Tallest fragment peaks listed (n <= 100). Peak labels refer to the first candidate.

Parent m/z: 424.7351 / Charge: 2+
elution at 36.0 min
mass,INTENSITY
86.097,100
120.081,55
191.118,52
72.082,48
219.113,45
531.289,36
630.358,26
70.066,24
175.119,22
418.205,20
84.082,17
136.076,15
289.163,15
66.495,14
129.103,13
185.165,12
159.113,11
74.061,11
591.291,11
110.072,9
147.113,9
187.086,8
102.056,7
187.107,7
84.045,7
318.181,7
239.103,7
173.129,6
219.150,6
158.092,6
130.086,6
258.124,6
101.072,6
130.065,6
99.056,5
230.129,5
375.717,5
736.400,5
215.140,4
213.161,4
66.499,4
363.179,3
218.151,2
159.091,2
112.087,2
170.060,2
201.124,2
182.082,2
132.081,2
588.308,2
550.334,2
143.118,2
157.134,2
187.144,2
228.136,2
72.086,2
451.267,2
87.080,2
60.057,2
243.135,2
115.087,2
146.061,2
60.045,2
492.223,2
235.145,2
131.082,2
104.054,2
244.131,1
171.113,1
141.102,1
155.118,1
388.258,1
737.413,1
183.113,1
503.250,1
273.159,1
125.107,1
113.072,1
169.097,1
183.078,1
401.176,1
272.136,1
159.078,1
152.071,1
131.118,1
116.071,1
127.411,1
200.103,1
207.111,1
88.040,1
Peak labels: 175.119 [y1]; 289.163 [y3]; 418.205 [y4]; 531.289 [y5]; 630.358 [y6]; 219.113 [b2]; 318.181 [b3]; 158.092 [y1-NH3]; 272.136 [y3-NH3]; 401.176 [y4-NH3]; 191.118 [a2]; 185.165 [int(VI-CO)]; 213.161 [int(VI)]; 215.140 [int(IE-CO)]; 243.135 [int(IE)]; 72.082 [immonium V]; 84.045 [immonium E-H2O]; 86.097 [immonium L/I]; 102.056 [immonium E]; 112.087 [immonium R-NH3]; 120.081 [immonium F]
Assignment: AFVIEGGR
Assignment confidence: 0.99
Monoisotopic mass: 847.4552 Da | Share of listed intensity explained: 62% | Bonds covered: 5 of 7 | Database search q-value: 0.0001 | Source protein: DNA mismatch repair protein MutS (mutS, A1B095) | Precursor neutral mass: 847.456 Da

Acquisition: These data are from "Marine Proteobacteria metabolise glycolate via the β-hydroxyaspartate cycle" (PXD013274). The sample comes from Paracoccus denitrificans PD1222. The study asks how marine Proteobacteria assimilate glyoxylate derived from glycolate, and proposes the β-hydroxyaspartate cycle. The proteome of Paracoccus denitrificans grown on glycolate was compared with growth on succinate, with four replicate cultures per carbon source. Recorded for this sample: strain: PD1222; material: cells; time: mid-exponential phase; extract: SDS lysate, tryptic peptides (SP3). Protease for the digest: trypsin. Recorded on Q Exactive.